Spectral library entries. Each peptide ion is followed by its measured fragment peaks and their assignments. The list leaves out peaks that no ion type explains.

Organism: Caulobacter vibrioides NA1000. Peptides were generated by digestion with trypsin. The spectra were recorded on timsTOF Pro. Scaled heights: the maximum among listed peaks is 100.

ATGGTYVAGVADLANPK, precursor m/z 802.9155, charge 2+
244.165   12 y2; 358.209   29 y3; 370.172   29 b5-H2O; 388.185   14 b5; 533.235   11 b6-H2O
542.332   18 y5; 551.246   39 b6; 622.319   20 a7; 632.305   64 b7-H2O; 650.312   37 b7
657.360   29 y6; 721.347   27 b8; 728.392   68 y7; 884.484   100 y9; 955.524   99 y10
1054.595   47 y11; 1217.652   14 y12; 1604.826   90 prec
Confidence: confident

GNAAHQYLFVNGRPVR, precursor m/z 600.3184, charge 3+
243.107   2 b3; 423.209   2 a5; 451.201   4 b5; 472.775   4 y8²⁺; 529.313   2 y9²⁺
567.343   1 y5-NH3; 594.654   6 prec-NH3³⁺; 674.876   8 y11²⁺; 681.369   2 y6-NH3; 698.404   3 y6
778.916   1 y13²⁺; 814.436   2 y14²⁺; 1220.691   16 y10; 1348.744   20 y11; 1485.807   31 y12
1556.839   3 y13; 1627.895   12 y14; 1741.929   5 y15; 1798.950   100 prec
Confidence: confident